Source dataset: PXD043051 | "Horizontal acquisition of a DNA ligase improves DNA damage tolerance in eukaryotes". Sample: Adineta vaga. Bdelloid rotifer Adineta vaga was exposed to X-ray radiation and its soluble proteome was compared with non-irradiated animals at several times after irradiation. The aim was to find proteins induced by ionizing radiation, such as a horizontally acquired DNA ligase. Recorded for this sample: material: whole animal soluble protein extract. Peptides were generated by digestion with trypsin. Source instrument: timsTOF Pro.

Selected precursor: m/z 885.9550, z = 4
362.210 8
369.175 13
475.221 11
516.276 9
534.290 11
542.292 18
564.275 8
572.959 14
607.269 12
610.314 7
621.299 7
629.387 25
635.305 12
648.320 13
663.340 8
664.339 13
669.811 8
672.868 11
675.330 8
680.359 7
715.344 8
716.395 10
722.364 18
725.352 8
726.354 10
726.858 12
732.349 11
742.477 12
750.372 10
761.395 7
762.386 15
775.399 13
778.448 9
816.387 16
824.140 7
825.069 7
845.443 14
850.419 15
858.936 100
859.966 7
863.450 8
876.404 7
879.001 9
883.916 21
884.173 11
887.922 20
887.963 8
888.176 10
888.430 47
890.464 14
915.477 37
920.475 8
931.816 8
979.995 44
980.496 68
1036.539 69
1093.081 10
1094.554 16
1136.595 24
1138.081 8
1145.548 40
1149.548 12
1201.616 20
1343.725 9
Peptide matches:
#1 LFTTAESLGGYESLIELPAVMTHASVPEEHRR (0.90)
Elemental formula: C156H246N42O50S | Mass error: +5.4 ppm | Share of listed intensity explained: 46% | Backbone bonds with an ion: 14 of 31 | Observed mass: 3539.791 Da | Order not shown by the fragments: L1-T3, T4-A5, G10-E12, P18-V20, M21-P27, E28-R32
Fragment annotation:
858.94: y15^2+
1036.54: y18^2+
980.50: y17^2+ M+1
980.00: y17^2+
915.48: y16^2+
1136.60: y20^2+
850.42: y15-17^2+
572.96: y15^3+
845.44: b8-18
534.29: b5
732.35: b7-18
750.37: b7
1093.08: y19^2+
726.35: y5
516.28: b5-18
863.45: b8
362.21: b3
725.35: y12^2+
920.48: b9
663.34: b6